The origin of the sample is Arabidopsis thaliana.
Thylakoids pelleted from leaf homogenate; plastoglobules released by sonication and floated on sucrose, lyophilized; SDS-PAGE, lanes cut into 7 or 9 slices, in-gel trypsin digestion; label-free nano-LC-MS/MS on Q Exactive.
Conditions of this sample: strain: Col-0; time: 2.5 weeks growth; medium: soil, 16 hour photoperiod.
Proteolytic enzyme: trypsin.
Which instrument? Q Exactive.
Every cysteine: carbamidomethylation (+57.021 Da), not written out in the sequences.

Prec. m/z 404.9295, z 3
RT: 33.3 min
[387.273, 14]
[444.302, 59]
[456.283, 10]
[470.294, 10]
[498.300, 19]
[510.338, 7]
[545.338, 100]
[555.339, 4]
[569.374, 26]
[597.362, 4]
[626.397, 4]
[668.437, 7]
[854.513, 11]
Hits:
1) VKIDLVTGIVR, very high
Modified residues: none; Molecular formula: C55H101N15O15; Calculated mass: 1211.7602 Da; Precursor mass error: +5.4 ppm; Matched intensity: 66%; Cleavages seen: 5 of 10; Order taken from the database: V1-D4, T7-G8, V10-R11
Explained peaks: y3 = 387.27, b4 = 456.28, b9^2 = 470.29, y5 = 545.34, b5 = 569.37, y6-18 = 626.40, b6 = 668.44, y8-18 = 854.51